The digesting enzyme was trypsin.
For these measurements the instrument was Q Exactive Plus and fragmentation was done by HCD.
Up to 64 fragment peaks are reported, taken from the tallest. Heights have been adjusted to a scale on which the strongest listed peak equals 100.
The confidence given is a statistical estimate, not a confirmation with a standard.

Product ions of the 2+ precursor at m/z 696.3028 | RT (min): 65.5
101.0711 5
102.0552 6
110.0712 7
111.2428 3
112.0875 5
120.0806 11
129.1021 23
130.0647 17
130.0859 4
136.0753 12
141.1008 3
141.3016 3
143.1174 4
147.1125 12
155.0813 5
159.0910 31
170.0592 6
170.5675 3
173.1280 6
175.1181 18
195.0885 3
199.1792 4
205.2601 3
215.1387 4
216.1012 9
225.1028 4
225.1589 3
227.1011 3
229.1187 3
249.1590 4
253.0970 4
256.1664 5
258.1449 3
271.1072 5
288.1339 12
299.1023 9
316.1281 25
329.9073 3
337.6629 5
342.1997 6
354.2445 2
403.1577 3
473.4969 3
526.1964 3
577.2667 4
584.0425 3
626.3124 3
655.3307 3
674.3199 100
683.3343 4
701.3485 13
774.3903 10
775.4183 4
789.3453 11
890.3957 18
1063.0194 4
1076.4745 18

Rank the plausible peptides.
{"WEWTDPGGGSSGR": "firm, 99%"}

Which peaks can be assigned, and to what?
175.1181: y1, 577.2667: y7, 674.3199: y8, 337.6629: y8 2+, 789.3453: y9, 890.3957: y10, 1076.4745: y11, 316.1281: b2, 288.1339: a2, 155.0813: int PG, 403.1577: int WTD, 102.0552: Imm-E, 112.0875: Imm-R-NH3, 159.0910: Imm-W

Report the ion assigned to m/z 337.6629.
The peak at m/z 337.6629 belongs to y8 2+, i.e. the last 8 residues (PGGGSSGR), charge 2+.

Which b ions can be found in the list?
b2.

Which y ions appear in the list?
y1, y7, y8, y9, y10 and y11.